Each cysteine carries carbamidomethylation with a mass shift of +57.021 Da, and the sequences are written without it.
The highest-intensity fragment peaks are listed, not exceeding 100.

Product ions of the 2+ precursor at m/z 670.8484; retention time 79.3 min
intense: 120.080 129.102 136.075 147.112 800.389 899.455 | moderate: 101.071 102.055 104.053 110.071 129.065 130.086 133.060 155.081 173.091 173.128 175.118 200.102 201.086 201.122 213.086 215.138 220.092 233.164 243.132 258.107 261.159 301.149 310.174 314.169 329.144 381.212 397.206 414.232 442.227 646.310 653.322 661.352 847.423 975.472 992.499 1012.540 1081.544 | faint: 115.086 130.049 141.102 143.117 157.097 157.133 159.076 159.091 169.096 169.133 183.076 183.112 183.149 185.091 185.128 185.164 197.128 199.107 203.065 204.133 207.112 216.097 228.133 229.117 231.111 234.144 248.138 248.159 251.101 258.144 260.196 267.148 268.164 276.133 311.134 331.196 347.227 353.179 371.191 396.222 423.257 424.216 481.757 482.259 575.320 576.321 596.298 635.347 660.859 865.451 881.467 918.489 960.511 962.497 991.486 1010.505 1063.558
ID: AGAELVFGNTAYK
Confidence: 0.99
Molecular formula: C61H93N15O19
Bond coverage: 11 of 12
Protein match: Extended synaptotagmin 1 (ESYT1, A0A671Y6R8)
Taxon: Sparus aurata
Neutral mass: 1339.682 Da
Order not fixed by the main ion series: A1-G2
Fragment annotation: 101.07 (a2) | 102.06 (imm E) | 120.08 (imm F) | 129.07 (b2) | 129.10 (y1-H2O) | 130.09 (y1-NH3) | 136.08 (imm Y) | 147.11 (y1) | 155.08 (int TA-H2O) | 173.09 (int TA) | 183.08 (int AE-H2O) | 200.10 (b3) | 201.09 (int AE) | 215.14 (int EL-CO) | 216.10 (int NT) | 243.13 (int EL) | 258.11 (int GAE) | 301.15 (a4) | 310.17 (y2) | 311.13 (b4-H2O) | 314.17 (int AEL) | 329.14 (b4) | 371.19 (int GAEL) | 381.21 (y3) | 414.23 (a5) | 424.22 (b5-H2O) | 442.23 (b5) | 482.26 (y4) | 596.30 (y5) | 653.32 (y6) | 800.39 (y7) | 899.46 (y8) | 1012.54 (y9)

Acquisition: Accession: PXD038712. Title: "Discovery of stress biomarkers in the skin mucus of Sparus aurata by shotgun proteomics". Sample from Sparus aurata. Experimental condition: material: skin mucus; treatment: hypoxia. The protease here was trypsin. The instrument used was Q Exactive.